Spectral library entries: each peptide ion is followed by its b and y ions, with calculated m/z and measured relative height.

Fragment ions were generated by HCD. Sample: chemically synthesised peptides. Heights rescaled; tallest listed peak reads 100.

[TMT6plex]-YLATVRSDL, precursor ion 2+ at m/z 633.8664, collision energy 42
132.10=14 (y1)
247.13=15 (y2)
334.16=4 (y3)
393.23=100 (b1)
467.29=36 (b6^2)
490.26=13 (y4)
506.32=76 (b2)
510.81=9 (b7^2)
568.32=54 (b8^2)
589.33=8 (y5)
678.40=99 (b4)
690.38=10 (y6)
761.42=42 (y7)
777.47=21 (b5)
874.50=26 (y8)

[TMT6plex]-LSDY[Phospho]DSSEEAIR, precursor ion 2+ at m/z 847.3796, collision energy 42
175.12=100 (y1)
288.20=14 (y2)
343.25=44 (b1)
359.24=47 (y3)
430.29=16 (b2)
488.28=30 (y4)
545.31=46 (b3)
617.33=6 (y5)
704.36=9 (y6)
788.34=7 (b4)
791.39=53 (y7)
903.37=22 (b5)
906.42=3 (y8)
990.40=8 (b6)
1077.43=3 (b7)
1149.45=8 (y9)
1206.48=6 (b8)
1264.47=1 (y10)
1335.52=5 (b9)
1351.51=5 (y11)
1406.56=2 (b10)
1519.64=3 (b11)

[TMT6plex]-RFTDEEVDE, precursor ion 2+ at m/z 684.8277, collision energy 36
148.06=20 (y1)
263.09=43 (y2)
362.16=2 (y3)
375.21=98 (b4^2)
386.27=6 (b1)
439.73=32 (b5^2)
504.25=100 (b6^2)
553.79=23 (b7^2)
611.30=84 (b8^2)
634.39=1 (b3)
749.41=12 (b4)
878.46=5 (b5)
1007.50=20 (b6)
1106.57=2 (b7)
1221.59=2 (b8)

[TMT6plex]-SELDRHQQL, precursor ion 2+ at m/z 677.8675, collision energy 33
260.16=12 (y2)
317.20=12 (b1)
415.73=12 (b5^2)
446.24=31 (b2)
484.26=25 (b6^2)
525.28=31 (y4)
548.29=50 (b7^2)
559.33=12 (b3)
612.32=75 (b8^2)
674.36=100 (b4)
681.38=88 (y5)
830.46=19 (b5)
909.49=25 (y7)
1038.53=19 (y8)

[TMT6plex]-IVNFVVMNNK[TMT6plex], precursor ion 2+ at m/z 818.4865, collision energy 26
343.25=100 (b1)
376.28=37 (y1)
442.32=64 (b2)
490.32=18 (y2)
556.37=37 (b3)
604.36=39 (y3)
703.43=47 (b4)
735.40=64 (y4)
802.50=70 (b5)
834.47=72 (y5)
901.57=47 (b6)
933.54=44 (y6)
1032.61=24 (b7)
1080.61=26 (y7)
1146.65=13 (b8)
1194.65=57 (y8)
1260.70=13 (b9)
1293.72=75 (y9)

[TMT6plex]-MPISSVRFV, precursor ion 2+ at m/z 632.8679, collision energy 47
118.09=2 (y1)
265.15=14 (y2)
361.21=100 (b1)
421.26=13 (y3)
458.26=13 (b2)
500.79=4 (b7^2)
520.32=6 (y4)
571.35=18 (b3)
607.36=5 (y5)
658.38=26 (b4)
694.39=10 (y6)
745.41=15 (b5)
807.47=5 (y7)
844.48=5 (b6)
904.53=20 (y8)

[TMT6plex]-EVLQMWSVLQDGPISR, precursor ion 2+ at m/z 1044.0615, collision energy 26
175.12=5 (y1)
262.15=5 (y2)
359.21=15 (b1)
458.28=14 (b2)
529.31=100 (y5)
571.37=17 (b3)
644.34=6 (y6)
699.42=17 (b4)
772.39=5 (y7)
830.46=17 (b5)
885.48=7 (y8)
1016.54=12 (b6)
1071.58=8 (y10)
1103.58=4 (b7)
1202.64=5 (b8)
1257.66=4 (y11)
1315.73=4 (b9)
1388.70=4 (y12)
1516.76=5 (y13)
1558.81=20 (b11)

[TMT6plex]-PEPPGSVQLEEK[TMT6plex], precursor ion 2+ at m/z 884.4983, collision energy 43
327.22=6 (b1)
376.28=47 (y1)
456.27=100 (b2)
505.32=30 (y2)
553.32=16 (b3)
608.34=3 (y9^2)
634.36=22 (y3)
656.87=4 (y10^2)
707.39=7 (b5)
747.45=20 (y4)
794.42=11 (b6)
893.49=5 (b7)
974.57=5 (y6)
1021.55=4 (b8)
1215.68=9 (y9)
1312.73=9 (y10)